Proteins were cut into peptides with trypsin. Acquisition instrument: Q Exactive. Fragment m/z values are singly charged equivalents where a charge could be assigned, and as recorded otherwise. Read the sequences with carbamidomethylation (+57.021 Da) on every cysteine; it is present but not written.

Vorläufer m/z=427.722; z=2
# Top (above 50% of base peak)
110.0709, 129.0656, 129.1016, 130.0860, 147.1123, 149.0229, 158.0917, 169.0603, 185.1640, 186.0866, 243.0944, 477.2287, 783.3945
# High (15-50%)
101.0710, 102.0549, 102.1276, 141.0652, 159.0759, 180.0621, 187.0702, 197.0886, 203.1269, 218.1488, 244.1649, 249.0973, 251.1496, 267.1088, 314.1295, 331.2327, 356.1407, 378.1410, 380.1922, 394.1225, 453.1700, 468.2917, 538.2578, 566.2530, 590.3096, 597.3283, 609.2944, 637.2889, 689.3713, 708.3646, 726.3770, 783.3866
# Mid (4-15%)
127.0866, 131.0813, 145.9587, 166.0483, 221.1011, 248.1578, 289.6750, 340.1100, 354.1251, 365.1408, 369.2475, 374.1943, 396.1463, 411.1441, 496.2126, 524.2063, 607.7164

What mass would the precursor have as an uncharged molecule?
853.429 Da, where the mass equals 2 times (m/z − 1.00728).

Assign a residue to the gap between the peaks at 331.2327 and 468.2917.
It works out to 137.0590, which fits histidine (H) (residue mass 137.0589).

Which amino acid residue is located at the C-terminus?
Residue: lysine (K).

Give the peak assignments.
147.1123 -> y1 | 218.1488 -> y2 | 331.2327 -> y3 | 468.2917 -> y4 | 597.3283 -> y5 | 726.3770 -> y6 | 783.3945 -> y7 | 129.0656 -> b2 | 524.2063 -> b5 | 637.2889 -> b6 | 129.1016 -> y1-H2O | 130.0860 -> y1-NH3 | 708.3646 -> y6-H2O | 101.0710 -> a2 | 496.2126 -> a5 | 609.2944 -> a6 | 378.1410 -> internal-EEH-H2O | 380.1922 -> internal-EHL | 396.1463 -> internal-EEH | 453.1700 -> internal-GEEH | 102.0549 -> immonium E | 110.0709 -> immonium H

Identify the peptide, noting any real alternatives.
AGEEHLAK
How sure: 99%

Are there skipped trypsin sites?
No site was missed.

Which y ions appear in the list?
y1, y2, y3, y4, y5, y6 and y7.